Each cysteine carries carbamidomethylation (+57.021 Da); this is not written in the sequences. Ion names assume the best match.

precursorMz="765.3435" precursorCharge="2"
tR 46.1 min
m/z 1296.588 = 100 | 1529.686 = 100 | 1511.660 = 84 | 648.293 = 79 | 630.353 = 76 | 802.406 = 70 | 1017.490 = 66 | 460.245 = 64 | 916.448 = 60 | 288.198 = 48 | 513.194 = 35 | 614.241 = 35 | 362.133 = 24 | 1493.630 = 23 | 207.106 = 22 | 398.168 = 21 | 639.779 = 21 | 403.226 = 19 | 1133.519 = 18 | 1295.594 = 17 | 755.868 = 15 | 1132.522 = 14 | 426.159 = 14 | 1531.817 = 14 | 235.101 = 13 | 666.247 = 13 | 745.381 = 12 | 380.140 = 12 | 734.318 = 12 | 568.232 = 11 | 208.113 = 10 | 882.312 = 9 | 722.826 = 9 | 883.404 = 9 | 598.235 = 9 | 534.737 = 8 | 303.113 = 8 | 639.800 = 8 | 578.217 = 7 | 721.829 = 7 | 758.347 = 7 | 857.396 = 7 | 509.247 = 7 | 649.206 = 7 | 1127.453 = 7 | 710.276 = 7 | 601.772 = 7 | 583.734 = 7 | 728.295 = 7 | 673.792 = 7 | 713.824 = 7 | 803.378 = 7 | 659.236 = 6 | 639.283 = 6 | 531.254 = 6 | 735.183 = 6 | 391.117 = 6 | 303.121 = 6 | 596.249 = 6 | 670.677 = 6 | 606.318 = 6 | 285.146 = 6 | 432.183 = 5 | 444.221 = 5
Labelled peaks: 288.198 (y2); 403.226 (y3); 460.245 (y4); 630.353 (y6); 745.381 (y7); 802.406 (y8); 916.448 (y9); 1017.490 (y10); 509.247 (y10^2); 1132.522 (y11); 1295.594 (y12); 648.293 (y12^2); 721.829 (y13^2); 398.168 (b3); 513.194 (b4); 614.241 (b5); 728.295 (b6); 1127.453 (b11); 639.283 (y12-18^2); 639.779 (y12-17^2); 710.276 (b6-18); 882.312 (b8-18); 1529.686 (precursor); 362.133 (internal-YDT-18); 380.140 (internal-YDT); 1133.519 (y11 M+1)
Matches: {"SFYDTNGDGIGDLR": "firm, 99%"}
PTMs: none
Chemical formula: C65H96N18O25
Monoisotopic mass: 1528.6794 Da
Precursor mass error: -4.5 ppm
Neutral mass: 1528.672 Da

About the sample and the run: Cleavage enzyme: trypsin.